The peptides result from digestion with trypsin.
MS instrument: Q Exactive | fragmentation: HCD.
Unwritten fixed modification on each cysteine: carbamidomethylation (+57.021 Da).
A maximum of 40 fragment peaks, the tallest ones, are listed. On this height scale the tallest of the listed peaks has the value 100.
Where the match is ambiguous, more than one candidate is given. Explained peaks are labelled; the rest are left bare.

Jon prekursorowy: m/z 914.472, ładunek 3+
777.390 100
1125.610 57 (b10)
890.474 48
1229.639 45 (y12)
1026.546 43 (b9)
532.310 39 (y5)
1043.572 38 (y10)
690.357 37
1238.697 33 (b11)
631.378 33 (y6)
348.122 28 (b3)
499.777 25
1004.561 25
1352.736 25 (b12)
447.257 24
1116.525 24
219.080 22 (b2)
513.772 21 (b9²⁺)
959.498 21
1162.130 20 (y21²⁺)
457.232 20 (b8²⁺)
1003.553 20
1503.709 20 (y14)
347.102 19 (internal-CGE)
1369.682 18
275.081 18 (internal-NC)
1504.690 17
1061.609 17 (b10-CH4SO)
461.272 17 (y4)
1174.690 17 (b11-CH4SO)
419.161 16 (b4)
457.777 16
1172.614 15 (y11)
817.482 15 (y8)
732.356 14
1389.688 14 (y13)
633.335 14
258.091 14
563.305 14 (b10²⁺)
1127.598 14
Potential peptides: {"AM[Oxidation]EAPLRQIVLNCGEEPSVVANTVK": "confident, 98%"}
Monoisotopic mass: 2740.3888 Da; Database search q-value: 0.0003; Precursor neutral mass: 2740.394 Da; Residues the ladder does not order: A1-M2, P5-Q8, E16-P17, S18-V19, N22-K25